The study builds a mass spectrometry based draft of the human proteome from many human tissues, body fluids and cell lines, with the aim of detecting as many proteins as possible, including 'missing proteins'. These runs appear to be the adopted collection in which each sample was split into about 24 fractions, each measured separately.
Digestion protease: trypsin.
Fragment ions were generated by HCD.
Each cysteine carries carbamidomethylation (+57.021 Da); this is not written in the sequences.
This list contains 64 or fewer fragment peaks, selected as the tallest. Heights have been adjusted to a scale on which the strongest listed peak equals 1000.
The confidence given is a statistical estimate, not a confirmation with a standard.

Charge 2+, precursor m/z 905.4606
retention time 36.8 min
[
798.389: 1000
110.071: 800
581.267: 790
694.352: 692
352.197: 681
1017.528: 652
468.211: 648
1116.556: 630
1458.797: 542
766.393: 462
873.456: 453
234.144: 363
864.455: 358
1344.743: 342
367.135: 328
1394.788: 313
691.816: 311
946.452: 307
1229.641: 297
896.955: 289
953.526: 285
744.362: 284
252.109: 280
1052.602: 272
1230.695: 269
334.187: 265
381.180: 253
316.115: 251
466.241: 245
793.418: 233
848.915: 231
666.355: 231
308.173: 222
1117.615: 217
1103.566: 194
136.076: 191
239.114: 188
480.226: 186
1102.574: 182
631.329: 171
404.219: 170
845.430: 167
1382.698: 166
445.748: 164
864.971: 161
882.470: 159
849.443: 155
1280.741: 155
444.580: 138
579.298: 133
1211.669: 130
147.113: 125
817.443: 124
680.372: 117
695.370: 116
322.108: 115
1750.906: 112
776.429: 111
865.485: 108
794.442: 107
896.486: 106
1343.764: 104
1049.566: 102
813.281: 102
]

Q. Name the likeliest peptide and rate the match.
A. LTHNDIVATTYLSM(ox)SK (near certain, 99%)

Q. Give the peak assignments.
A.
110.071,imm H
136.076,imm Y
147.113,y1
234.144,y2
239.114,int TH
252.109,int HN
322.108,int SM(ox)S
334.187,b3-H2O
352.197,b3
367.135,int HND
381.180,y3
466.241,b4
468.211,y4
581.267,b5
666.355,a6
694.352,b6
744.362,y6
766.393,y14-CH4SO^2
793.418,b7
798.389,y14^2
848.915,y15^2
864.455,b8
873.456,parent-CH4SO^2
946.452,y8
1116.556,y10

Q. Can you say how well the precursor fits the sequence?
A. Taking 905.4562 as the calculated m/z, the error equals +4.9 ppm.

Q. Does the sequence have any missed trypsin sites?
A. No missed sites.

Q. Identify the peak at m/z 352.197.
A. The ion at m/z 352.197 is b3, corresponding to the first 3 residues (LTH), charge 1+.

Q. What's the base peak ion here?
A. The ion observed at m/z 798.389 is y14^2. It represents the last 14 residues (HNDIVATTYLSMSK), charge 2+.